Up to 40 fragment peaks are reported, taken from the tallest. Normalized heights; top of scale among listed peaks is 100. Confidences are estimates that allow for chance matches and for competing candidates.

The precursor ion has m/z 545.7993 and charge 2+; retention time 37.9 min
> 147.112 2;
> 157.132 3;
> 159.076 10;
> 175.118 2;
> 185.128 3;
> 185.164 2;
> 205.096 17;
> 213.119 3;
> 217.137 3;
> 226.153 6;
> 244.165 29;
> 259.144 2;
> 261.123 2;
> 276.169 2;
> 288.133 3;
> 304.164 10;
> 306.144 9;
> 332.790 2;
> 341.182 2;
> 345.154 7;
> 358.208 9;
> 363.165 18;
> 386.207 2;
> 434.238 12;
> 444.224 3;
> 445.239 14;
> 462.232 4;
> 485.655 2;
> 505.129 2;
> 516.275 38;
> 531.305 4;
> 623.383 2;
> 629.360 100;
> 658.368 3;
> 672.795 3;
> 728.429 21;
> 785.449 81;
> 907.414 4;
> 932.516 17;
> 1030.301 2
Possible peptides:
* SAFGVIASNPK: 99%
Modifications: none
Chemical formula: C49H79N13O15
Error: +2.0 ppm
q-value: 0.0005
Neutral mass: 1089.584 Da
Stretches of unproven order: S1-A2
Peak assignments:
629.360 y6
785.449 y8
516.275 y5
244.165 y2
728.429 y7
363.165 b4
932.516 y9
205.096 internal-FG
445.239 y4
434.238 a5
304.164 internal-FGV
159.076 b2
358.208 y3
306.144 b3
345.154 b4-H2O
226.153 y2-H2O
462.232 b5
185.128 internal-IA
288.133 b3-H2O
157.132 internal-IA-CO
444.224 b5-H2O
341.182 y3-NH3
147.112 y1

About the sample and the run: Biological source: Arabidopsis thaliana. The protein sample was treated with trypsin for digestion.